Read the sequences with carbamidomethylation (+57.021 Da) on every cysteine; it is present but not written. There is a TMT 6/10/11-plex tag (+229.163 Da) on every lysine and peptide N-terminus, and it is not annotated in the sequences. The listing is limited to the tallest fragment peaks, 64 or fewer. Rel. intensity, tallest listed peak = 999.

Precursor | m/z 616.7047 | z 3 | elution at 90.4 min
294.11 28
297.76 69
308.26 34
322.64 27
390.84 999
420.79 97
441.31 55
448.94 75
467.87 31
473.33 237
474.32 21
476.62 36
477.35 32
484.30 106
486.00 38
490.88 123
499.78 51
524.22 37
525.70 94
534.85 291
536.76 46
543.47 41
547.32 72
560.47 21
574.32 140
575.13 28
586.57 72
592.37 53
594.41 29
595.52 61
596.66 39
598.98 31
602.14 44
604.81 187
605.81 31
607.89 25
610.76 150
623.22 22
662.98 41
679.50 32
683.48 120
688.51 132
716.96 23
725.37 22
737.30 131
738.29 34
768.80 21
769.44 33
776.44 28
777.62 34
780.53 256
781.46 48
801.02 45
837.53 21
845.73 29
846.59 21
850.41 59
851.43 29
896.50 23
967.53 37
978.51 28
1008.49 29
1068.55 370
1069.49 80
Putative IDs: {"SQTPPGVATPPIPK": "highly likely"}
Modifications: only the fixed ones
Explained intensity: 59%
Protein: Mediator of RNA polymerase II transcription subunit 1 (MED1, Q15648)
Position in protein: 1049-1062
Taxon: Homo sapiens
Neutral mass: 1847.092 Da
Marked peaks: 390.84: y5^2; 473.33: y2; 474.32: y2 13C; 484.30: b8^2; 534.85: b9^2; 574.32: b10-H2O^2; 610.76: precursor-H2O^3; 683.48: y4; 688.51: b12^2; 737.30: b13^2; 780.53: y5; 781.46: y5 13C; 896.50: b7; 967.53: b8; 1068.55: b9; 1069.49: b9 13C

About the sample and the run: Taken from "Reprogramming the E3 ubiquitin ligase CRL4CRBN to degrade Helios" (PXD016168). Taxonomy: Homo sapiens. Sample details: run type: fraction series; strain: Jurkat; material: cells; health: T-cell acute lymphoblastic leukemia cell line; time: 4 hours; tmt channels: vehicle (DMSO) x3, ALV1 1 µM, ALV2 1 µM; fraction: 2. Protein digestion was performed with trypsin. Note that the data were acquired on Orbitrap Fusion Lumos with CID fragmentation. Fragment m/z values are accurate only to about 0.5.